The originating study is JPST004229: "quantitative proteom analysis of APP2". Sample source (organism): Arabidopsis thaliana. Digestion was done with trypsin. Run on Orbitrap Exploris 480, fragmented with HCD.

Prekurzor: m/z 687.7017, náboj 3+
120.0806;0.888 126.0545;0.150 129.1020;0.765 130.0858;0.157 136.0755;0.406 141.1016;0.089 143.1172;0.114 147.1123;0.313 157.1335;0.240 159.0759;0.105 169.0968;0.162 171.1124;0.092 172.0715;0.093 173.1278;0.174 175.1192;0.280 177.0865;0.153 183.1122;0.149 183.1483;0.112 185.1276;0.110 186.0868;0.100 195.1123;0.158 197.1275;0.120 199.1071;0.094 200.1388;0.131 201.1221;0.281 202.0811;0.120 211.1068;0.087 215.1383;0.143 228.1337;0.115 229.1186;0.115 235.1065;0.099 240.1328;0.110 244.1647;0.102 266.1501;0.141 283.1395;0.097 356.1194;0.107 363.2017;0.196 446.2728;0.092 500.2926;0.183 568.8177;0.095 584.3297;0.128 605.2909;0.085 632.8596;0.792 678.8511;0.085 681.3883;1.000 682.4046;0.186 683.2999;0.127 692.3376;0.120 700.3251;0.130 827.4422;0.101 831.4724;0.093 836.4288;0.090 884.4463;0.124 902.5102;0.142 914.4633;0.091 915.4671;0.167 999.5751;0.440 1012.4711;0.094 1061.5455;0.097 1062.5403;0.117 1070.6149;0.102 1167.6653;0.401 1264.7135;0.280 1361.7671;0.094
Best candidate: SNGNLDVPPPAPANFIRPGK
P(correct): 0.90
Next best: n/a
Precursor error: +1.4 ppm; Share of listed intensity explained: 67%; Bond coverage: 9 of 19; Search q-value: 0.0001; Neutral mass: 2060.083 Da
Ion assignments:
120.08 immonium F
129.10 y(1)-H2O
130.09 y(1)-NH3
141.10 PA-CO internal
147.11 y(1)
169.10 PA internal
172.07 NG internal
186.09 AN internal
195.11 PP internal
197.13 VP internal
200.14 NL-CO internal
201.12 LD-CO internal
202.08 b(2)
228.13 NL internal
229.12 LD internal
240.13 APA internal
266.15 PPA internal
283.14 PAN internal
356.12 b(4)-NH3
363.20 PPPA internal
500.29 y(9)++
584.33 y(11)++
632.86 y(12)++
681.39 y(13)++
683.30 b(7)-NH3
700.33 b(7)
831.47 y(7)
902.51 y(8)
999.58 y(9)
1062.54 b(11)
1070.61 y(10)
1167.67 y(11)
1264.71 y(12)
1361.77 y(13)